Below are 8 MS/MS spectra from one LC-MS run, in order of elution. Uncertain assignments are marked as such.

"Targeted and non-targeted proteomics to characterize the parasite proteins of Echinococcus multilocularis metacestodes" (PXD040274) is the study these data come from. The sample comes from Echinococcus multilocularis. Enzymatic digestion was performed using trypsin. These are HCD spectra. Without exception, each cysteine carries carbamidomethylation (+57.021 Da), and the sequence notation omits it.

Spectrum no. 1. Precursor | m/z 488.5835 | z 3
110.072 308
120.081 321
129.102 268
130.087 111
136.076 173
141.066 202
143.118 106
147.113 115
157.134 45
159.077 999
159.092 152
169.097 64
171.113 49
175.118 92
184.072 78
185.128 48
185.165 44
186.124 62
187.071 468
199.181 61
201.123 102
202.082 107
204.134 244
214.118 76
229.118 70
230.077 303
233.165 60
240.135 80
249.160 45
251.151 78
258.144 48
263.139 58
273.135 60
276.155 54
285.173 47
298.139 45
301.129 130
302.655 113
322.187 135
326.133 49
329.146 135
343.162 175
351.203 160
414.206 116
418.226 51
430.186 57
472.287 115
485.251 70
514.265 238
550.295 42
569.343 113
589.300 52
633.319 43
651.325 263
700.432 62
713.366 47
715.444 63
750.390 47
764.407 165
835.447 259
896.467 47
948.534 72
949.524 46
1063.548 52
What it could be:
1. DAVNDLALHYFGK with an M+1 precursor, near certain, 99%
Monoisotopic mass: 1461.7252 Da
Matched intensity: 75%
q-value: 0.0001
Taxon: Echinococcus multilocularis
Observed mass: 1462.729 Da (M+1 peak)
Labelled peaks:
110.072	immonium H
120.081	immonium F
129.102	y(1)-H2O
130.087	y(1)-NH3
136.076	immonium Y
143.118	int AV-CO
147.113	y(1)
157.134	int LA-CO
159.077	a(2)
171.113	int AV
185.128	int LA
186.124	y(2)-H2O
187.071	b(2)
201.123	int DL-CO
202.082	int ND-CO
204.134	y(2)
214.118	int VN
229.118	int DL
230.077	int ND
251.151	int LH
258.144	a(3)
273.135	int HY-CO
301.129	int HY
322.187	int ALH
329.146	int VND
343.162	int NDL
351.203	y(3)
418.226	y(7)(2+)
485.251	int ALHY
514.265	y(4)
589.300	y(10)(2+)
651.325	y(5)
764.407	y(6)
835.447	y(7)
948.534	y(8)
1063.548	y(9)

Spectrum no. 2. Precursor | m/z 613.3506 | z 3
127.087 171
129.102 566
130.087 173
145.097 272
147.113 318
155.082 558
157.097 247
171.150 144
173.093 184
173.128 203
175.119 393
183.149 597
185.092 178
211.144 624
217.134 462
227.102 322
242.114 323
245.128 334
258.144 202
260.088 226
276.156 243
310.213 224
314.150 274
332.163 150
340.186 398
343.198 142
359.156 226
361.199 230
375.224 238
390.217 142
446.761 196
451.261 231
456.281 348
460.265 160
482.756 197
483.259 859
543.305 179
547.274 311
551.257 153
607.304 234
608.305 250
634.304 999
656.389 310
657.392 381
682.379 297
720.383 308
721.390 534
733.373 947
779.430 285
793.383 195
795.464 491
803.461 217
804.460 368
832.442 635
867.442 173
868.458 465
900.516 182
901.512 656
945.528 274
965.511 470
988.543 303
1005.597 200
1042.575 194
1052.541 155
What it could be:
1. VDKIPELPLVVSGDVEK with an M+1 precursor, near certain, 99%
Monoisotopic mass: 1836.0244 Da
Matched intensity: 39%
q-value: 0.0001
Taxon: Echinococcus multilocularis
Observed mass: 1837.030 Da (M+1 peak)
Labelled peaks:
129.102	y(1)-H2O
130.087	y(1)-NH3
147.113	y(1)
258.144	y(2)-H2O
260.088	int SGD
276.156	y(2)
310.213	int PLV
340.186	int IPE
343.198	b(3)
359.156	int VSGD
375.224	y(3)
446.761	b(8)(2+)
456.281	b(4)
547.274	y(5)
634.304	y(6)
682.379	b(6)
733.373	y(7)
795.464	b(7)
803.461	y(15)-NH3(2+)
832.442	y(8)
945.528	y(9)
1005.597	b(9)
1042.575	y(10)

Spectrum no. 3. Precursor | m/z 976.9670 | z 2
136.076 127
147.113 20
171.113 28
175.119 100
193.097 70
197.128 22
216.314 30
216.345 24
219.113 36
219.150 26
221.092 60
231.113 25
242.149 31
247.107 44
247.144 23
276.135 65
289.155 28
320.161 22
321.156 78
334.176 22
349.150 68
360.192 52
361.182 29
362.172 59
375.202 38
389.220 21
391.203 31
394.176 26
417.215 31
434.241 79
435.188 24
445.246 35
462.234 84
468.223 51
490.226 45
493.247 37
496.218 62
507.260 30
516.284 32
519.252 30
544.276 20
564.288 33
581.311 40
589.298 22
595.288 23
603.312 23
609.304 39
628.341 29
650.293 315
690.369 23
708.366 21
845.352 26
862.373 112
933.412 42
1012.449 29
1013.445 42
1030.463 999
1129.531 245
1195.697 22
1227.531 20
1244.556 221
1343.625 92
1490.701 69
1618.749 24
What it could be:
1. GYIGAFVDVPAPDMGTGER with an M+1 precursor, near certain, 99%
Monoisotopic mass: 1950.9146 Da
Matched intensity: 77%
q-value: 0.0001
Taxon: Echinococcus multilocularis
Observed mass: 1951.919 Da (M+1 peak)
Labelled peaks:
136.076	immonium Y
171.113	int IG
175.119	y(1)
193.097	a(2)
197.128	int VP
219.113	int AF
219.150	int FV-CO
221.092	b(2)
242.149	int IGA
247.144	int FV
276.135	int GAF
334.176	b(3)
361.182	y(3)
362.172	int FVD
375.202	int GAFV
389.220	int IGAF
434.241	a(5)
462.234	b(5)
519.252	y(5)
581.311	a(6)
609.304	b(6)
650.293	y(6)
708.366	b(7)
845.352	y(8)-NH3
862.373	y(8)
933.412	y(9)
1012.449	y(10)-H2O
1013.445	y(10)-NH3
1030.463	y(10)
1129.531	y(11)
1227.531	y(12)-NH3
1244.556	y(12)
1343.625	y(13)
1490.701	b(15)
1618.749	y(16)

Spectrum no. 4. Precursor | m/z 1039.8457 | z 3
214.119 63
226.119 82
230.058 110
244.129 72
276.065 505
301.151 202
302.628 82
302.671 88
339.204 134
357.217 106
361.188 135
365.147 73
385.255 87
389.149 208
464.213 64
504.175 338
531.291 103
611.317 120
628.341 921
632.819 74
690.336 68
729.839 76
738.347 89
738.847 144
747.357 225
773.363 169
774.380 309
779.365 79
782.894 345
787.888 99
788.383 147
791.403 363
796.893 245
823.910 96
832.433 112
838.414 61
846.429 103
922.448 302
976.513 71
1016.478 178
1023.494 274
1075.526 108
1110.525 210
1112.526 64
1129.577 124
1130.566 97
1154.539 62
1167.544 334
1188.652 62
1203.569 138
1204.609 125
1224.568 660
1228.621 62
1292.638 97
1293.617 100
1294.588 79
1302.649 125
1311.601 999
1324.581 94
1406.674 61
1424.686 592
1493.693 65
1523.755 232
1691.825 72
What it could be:
1. CDLDIRKDLYSNVVLSGGSTMYPGIADR with an M+2 precursor, near certain, 99%
Monoisotopic mass: 3114.5114 Da
Matched intensity: 81%
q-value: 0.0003
Observed mass: 3116.515 Da (M+2 peak)
Labelled peaks:
214.119	int NV
244.129	int KD
276.065	b(2)
301.151	int SNV
339.204	int PGIA
357.217	int KDL
361.188	y(3)
365.147	int YSN
389.149	b(3)
464.213	int YSNV
504.175	b(4)
531.291	y(5)
611.317	y(6)-NH3
628.341	y(6)
690.336	b(11)(2+)
738.347	b(12)-H2O(2+)
738.847	b(12)-NH3(2+)
747.357	b(12)(2+)
773.363	b(6)
774.380	y(7)-NH3
787.888	b(13)-H2O(2+)
788.383	b(13)-NH3(2+)
791.403	y(7)
796.893	b(13)(2+)
846.429	b(14)(2+)
922.448	y(8)
1016.478	b(8)
1023.494	y(9)
1110.525	y(10)
1112.526	b(9)-NH3
1129.577	b(9)
1154.539	b(21)-NH3(2+)
1167.544	y(11)
1224.568	y(12)
1292.638	b(10)
1294.588	y(13)-NH3
1311.601	y(13)
1406.674	y(14)-H2O
1424.686	y(14)
1493.693	b(12)
1523.755	y(15)
1691.825	b(14)

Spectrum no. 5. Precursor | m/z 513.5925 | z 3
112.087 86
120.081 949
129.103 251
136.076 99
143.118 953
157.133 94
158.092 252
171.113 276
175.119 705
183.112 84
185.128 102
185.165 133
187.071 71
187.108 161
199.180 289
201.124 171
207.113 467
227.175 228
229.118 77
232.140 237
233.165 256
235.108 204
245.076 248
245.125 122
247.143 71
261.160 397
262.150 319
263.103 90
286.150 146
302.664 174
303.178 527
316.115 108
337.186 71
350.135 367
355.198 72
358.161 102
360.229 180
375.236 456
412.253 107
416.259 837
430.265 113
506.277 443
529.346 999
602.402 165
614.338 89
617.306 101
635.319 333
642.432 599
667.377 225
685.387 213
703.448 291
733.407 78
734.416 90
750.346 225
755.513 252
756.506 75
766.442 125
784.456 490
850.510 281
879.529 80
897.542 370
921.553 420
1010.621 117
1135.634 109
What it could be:
1. IFVLDEADEMLSR with an M+1 precursor, near certain, 99%
Monoisotopic mass: 1536.7494 Da
Matched intensity: 30%
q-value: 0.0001
Taxon: Echinococcus multilocularis
Observed mass: 1537.756 Da (M+1 peak)
Labelled peaks:
112.087	immonium R-NH3
120.081	immonium F
158.092	y(1)-NH3
175.119	y(1)
233.165	a(2)
245.125	y(2)-NH3
261.160	b(2)
262.150	y(2)
316.115	int DEA
358.161	int LDE
360.229	b(3)
375.236	y(3)
506.277	y(4)
617.306	y(5)-H2O
635.319	y(5)
750.346	y(6)

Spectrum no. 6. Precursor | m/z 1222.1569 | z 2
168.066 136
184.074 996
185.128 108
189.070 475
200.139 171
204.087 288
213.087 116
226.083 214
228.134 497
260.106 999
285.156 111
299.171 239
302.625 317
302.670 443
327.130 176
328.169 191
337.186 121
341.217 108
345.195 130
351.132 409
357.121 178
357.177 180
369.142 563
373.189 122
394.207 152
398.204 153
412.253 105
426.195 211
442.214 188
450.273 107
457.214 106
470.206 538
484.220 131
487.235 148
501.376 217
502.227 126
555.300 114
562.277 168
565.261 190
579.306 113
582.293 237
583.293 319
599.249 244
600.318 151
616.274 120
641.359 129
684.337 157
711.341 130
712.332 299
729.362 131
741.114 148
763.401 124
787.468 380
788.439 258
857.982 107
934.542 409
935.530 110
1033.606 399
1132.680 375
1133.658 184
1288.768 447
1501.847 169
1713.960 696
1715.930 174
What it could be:
1. GMALNLEPDNVGVVVFGNDKLIK with an M+1 precursor, near certain, 99%
Monoisotopic mass: 2441.2988 Da
Matched intensity: 51%
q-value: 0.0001
Taxon: Echinococcus multilocularis
Observed mass: 2442.299 Da (M+1 peak)
Labelled peaks:
185.128	int AL
189.070	b(2)
200.139	int LN-CO
213.087	int PD
228.134	int LN
260.106	b(3)
299.171	int ALN
327.130	int PDN
341.217	int LNL
345.195	a(4)
357.177	int NLE
373.189	b(4)
412.253	int ALNL
470.206	b(5)-NH3
487.235	b(5)
501.376	y(4)
582.293	int PDNVGV
583.293	b(6)-NH3
600.318	b(6)
712.332	b(7)-NH3
729.362	b(7)
787.468	y(7)
934.542	y(8)
1033.606	y(9)
1132.680	y(10)
1288.768	y(12)
1713.960	y(16)

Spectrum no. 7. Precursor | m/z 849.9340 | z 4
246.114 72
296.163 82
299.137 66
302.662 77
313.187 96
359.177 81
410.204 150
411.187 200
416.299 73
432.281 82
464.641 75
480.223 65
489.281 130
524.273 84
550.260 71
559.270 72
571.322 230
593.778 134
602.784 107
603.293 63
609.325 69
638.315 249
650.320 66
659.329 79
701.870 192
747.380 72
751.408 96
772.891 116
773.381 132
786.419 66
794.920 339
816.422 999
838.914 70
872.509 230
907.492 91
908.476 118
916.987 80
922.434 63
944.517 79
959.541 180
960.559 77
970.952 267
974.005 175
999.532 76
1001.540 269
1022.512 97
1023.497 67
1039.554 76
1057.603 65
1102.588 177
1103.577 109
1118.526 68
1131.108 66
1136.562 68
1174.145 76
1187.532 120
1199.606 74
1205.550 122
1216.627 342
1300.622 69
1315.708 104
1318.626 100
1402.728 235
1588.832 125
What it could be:
1. QALDIDPSHSASLLN(deam)MISVSVNTGKPTESLNR with an M+1 precursor, likely, 65%
2. QALDIDPSHSASLLNMISVSVNTGKPTESLNR with an M+2 precursor, long shot, 25%
The extra dalton could be deamidation or an isotope peak.
Taxon: Echinococcus multilocularis
Observed mass: 3395.707 Da (M+1 peak)
Labelled peaks (top candidate):
296.163	b(3)-NH3
313.187	b(3)
410.204	b(4)-H2O
411.187	b(4)-NH3
480.223	int PSHSA
489.281	y(4)
524.273	b(5)-NH3
559.270	b(11)-H2O(2+)
602.784	b(12)-H2O(2+)
638.315	b(6)-H2O
659.329	b(13)-H2O(2+)
701.870	y(13)(2+)
751.408	y(14)(2+)
773.381	b(15)-H2O(2+)
794.920	y(15)(2+)
816.422	y(7)
838.914	b(16)-H2O(2+)
908.476	y(17)-NH3(2+)
916.987	y(17)(2+)
944.517	y(8)
1001.540	y(9)
1022.512	y(19)-NH3(2+)
1102.588	y(10)
1118.526	b(11)-NH3
1131.108	y(21)(2+)
1199.606	y(11)-NH3
1205.550	b(12)-NH3
1216.627	y(11)
1315.708	y(12)
1318.626	b(13)-NH3
1402.728	y(13)
1588.832	y(15)

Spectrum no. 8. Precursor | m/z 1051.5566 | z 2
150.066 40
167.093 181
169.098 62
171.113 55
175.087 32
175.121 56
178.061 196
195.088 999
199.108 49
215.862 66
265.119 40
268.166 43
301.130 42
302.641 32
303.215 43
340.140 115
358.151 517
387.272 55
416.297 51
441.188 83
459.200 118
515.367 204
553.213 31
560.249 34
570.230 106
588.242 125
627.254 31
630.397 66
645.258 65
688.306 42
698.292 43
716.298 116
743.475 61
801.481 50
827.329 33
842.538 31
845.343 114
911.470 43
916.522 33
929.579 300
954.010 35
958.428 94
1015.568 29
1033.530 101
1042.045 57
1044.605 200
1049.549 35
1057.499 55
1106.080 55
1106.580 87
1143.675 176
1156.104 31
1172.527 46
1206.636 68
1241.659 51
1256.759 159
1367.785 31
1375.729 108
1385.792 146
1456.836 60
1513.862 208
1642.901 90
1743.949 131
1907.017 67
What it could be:
1. GHYTEGAELVDSVLDVIRK with an M+1 precursor, very likely, 90%
2. GHYTEGAELVDSVLDIVRK with an M+1 precursor, long shot, 10%
More than one sequence is compatible with the scan.
Monoisotopic mass: 2100.0851 Da
Matched intensity: 78%
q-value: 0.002
Taxon: Echinococcus multilocularis
Observed mass: 2101.099 Da (M+1 peak)
Labelled peaks (top candidate):
167.093	a(2)
195.088	b(2)
265.119	int YT
301.130	int HY
303.215	y(2)
340.140	b(3)-H2O
358.151	b(3)
416.297	y(3)
441.188	b(4)-H2O
459.200	b(4)
515.367	y(4)
560.249	a(5)
570.230	b(5)-H2O
588.242	b(5)
627.254	b(6)-H2O
630.397	y(5)
645.258	b(6)
688.306	a(7)
698.292	b(7)-H2O
716.298	b(7)
743.475	y(6)
827.329	b(8)-H2O
842.538	y(7)
845.343	b(8)
929.579	y(8)
954.010	y(17)(2+)
958.428	b(9)
1042.045	p-H2O(2+)
1044.605	y(9)
1057.499	b(10)
1143.675	y(10)
1172.527	b(11)
1256.759	y(11)
1367.785	y(12)-H2O
1385.792	y(12)
1456.836	y(13)
1513.862	y(14)
1642.901	y(15)
1743.949	y(16)
1907.017	y(17)